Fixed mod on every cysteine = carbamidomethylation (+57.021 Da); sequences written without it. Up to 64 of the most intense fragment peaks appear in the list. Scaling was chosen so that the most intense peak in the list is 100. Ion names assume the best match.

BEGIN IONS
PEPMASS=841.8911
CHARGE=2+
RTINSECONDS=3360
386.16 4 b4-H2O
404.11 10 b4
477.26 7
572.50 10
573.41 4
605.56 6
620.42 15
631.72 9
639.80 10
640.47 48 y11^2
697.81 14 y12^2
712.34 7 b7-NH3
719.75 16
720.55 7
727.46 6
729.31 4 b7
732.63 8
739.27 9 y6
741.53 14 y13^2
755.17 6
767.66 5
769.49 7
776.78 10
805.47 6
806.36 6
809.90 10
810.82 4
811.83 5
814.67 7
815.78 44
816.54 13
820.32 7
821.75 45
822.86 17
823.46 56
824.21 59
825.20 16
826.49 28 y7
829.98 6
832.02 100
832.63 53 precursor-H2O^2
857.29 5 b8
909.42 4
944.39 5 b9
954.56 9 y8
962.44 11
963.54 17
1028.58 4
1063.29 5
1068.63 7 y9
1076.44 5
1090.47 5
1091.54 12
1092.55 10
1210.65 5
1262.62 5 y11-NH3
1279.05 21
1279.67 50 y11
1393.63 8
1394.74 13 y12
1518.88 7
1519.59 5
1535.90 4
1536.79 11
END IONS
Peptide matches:
#1 NSSDPNNQSLNEMVK[+6.0201] [almost certain]
Calculated mass: 1681.7673 Da; Share of listed intensity explained: 30%; Cleavages seen: 7 of 14; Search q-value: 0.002

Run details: In terms of species, the sample is from Saccharomyces cerevisiae. Conditions of this sample: run type: fraction series; material: mother cells; time: one synchronized cell cycle from virgin G1 cells; fraction: 3. Enzymatic digestion was performed using trypsin. MS/MS acquired on LTQ Orbitrap. Fragment tolerance: 0.5 m/z.